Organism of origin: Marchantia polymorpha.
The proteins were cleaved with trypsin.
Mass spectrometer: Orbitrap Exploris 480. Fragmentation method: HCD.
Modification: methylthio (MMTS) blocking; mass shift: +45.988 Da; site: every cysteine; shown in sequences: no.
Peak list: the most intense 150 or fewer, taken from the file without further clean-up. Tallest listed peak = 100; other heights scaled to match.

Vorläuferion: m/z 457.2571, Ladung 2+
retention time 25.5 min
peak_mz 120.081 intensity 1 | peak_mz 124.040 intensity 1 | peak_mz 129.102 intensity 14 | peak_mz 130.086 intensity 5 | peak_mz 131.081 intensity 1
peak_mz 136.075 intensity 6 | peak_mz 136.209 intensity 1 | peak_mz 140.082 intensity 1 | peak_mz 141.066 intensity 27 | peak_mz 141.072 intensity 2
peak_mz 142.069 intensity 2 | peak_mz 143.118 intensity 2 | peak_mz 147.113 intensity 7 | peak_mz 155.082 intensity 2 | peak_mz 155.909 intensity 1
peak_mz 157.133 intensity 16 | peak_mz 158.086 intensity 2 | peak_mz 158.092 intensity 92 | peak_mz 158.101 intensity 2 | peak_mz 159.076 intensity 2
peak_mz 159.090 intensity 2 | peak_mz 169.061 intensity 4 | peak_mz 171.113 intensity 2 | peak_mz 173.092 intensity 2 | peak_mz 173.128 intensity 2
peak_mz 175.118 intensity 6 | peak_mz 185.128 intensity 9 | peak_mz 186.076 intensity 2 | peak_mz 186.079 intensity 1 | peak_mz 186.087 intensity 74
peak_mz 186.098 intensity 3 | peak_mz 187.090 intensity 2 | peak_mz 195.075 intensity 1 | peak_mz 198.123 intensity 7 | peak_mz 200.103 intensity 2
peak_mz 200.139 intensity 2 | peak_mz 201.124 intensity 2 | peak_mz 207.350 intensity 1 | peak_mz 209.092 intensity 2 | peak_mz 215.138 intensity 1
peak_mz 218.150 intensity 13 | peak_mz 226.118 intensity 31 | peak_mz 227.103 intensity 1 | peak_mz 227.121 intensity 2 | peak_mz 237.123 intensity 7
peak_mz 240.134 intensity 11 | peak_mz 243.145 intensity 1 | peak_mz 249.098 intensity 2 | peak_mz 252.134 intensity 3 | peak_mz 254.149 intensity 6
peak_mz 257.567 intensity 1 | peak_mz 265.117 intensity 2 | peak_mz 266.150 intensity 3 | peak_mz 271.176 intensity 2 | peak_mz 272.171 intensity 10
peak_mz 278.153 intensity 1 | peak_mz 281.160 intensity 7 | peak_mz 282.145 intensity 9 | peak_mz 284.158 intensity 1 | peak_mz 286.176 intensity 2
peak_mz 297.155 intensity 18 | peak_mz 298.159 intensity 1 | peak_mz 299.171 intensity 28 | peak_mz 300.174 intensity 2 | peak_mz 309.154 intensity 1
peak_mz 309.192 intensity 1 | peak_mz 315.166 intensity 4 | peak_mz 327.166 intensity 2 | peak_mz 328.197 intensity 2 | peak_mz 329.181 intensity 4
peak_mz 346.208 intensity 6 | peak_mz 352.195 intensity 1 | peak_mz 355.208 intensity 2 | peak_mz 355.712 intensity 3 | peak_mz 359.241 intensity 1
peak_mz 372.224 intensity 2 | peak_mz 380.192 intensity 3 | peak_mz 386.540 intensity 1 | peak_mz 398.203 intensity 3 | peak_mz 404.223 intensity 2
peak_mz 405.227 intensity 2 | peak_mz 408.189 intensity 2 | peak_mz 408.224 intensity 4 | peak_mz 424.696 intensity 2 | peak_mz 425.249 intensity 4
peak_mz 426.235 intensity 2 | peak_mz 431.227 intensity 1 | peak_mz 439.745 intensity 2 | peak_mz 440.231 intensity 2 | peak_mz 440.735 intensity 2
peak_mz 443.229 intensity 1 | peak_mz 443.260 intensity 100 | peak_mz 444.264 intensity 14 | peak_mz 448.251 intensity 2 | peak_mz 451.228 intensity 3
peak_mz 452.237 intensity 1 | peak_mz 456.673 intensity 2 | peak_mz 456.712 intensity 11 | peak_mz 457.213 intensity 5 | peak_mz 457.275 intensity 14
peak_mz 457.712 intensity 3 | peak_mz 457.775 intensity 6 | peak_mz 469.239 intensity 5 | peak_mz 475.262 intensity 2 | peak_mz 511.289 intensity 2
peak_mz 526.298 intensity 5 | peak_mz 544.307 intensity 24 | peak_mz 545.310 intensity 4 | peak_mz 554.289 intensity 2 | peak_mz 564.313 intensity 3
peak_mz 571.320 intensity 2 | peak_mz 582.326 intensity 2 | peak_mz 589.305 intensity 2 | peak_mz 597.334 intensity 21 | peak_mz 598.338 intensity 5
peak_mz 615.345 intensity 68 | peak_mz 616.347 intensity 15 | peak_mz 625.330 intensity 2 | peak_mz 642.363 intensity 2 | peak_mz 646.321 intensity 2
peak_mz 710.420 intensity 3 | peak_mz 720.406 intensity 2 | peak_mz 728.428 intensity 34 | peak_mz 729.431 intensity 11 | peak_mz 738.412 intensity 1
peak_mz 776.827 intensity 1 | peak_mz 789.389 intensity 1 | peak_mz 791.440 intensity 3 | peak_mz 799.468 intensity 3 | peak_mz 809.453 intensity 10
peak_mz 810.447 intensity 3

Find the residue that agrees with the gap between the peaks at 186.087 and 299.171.
That is a gap of 113.084, so it matches leucine or isoleucine (L/I) (residue mass 113.084).

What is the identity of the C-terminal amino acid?
K (lysine).

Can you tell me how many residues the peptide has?
9 amino acid residues.

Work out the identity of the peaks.
y1-18 129.102, y1-17 130.086, y1 147.113, internal AT-18 155.082, internal AI-28 157.133, a2 158.092, b2-17 169.061, internal AT 173.092, internal AI 185.128, b2 186.087, b2 M+1 187.090, internal PQ-28 198.123, internal QA 200.103, y2-18 200.139, y2-17 201.124, y2 218.150, internal PQ 226.118, internal PQ M+1 227.121, a3 271.176, b3-18 281.160, b3-17 282.145, internal IAT 286.176, internal PQA 297.155, internal PQA M+1 298.159, b3 299.171, b3 M+1 300.174, internal TPQ-18 309.154, internal TPQ 327.166, y3-18 328.197, y3-17 329.181, y3 346.208, b4-18 352.195, y7-18^2+ 355.712, internal ATPQ 398.203, y4-18 425.249, y4-17 426.235, y4 443.260, y4 M+1 444.264, prec-18^2+ 448.251, y5-18 526.298, y5 544.307, y5 M+1 545.310, y6-18 597.334, y6-18 M+1 598.338, y6 615.345, y6 M+1 616.347, y7-18 710.420, y7 728.428, y7 M+1 729.431, y8 799.468

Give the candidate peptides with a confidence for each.
NAIATPQAK
Certainty: very strong

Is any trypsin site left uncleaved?
Missed sites: 0.

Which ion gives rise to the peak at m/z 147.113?
m/z 147.113 is due to y1, that is, the last residue (K), charge 1+.